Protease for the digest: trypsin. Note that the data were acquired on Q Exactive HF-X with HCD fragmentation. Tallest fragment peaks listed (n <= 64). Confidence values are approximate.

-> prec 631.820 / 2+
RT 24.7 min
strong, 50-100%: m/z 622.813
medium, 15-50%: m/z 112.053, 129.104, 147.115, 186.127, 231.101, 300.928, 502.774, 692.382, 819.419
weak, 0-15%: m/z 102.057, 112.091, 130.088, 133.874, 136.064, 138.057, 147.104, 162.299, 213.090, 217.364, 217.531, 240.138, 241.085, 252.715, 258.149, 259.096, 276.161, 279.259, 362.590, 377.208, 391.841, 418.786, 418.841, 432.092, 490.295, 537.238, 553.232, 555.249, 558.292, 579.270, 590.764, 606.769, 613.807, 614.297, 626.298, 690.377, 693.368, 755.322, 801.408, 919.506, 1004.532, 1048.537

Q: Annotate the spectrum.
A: 147.115 = y1+ | 276.161 = y2+ | 377.208 = y3+ | 490.295 = y4+ | 690.377 = y6+ | 819.419 = y7+ | 1004.532 = y9+ | 502.774 = y9++ | 259.096 = b2+ | 129.104 = y1-H2O+ | 130.088 = y1-NH3+ | 258.149 = y2-H2O+ | 801.408 = y7-H2O+ | 558.292 = y10-H2O++ | 241.085 = b2-H2O+ | 555.249 = b5-H2O+ | 102.057 = a1+ | 231.101 = a2+ | 622.813 = p-H2O++ | 186.127 = int. GK

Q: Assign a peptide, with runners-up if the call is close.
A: EEGKEAELTEK (confidence 99%)

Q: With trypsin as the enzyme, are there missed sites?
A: Missed after K4; count 1.

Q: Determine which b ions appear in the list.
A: b2.

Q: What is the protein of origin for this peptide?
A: DsbA family oxidoreductase (BTBSAS_180002, A0A1D2L0D1, Brochothrix thermosphacta), residues 107 to 117.

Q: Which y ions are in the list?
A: y1, y2, y3, y4, y6, y7 and y9.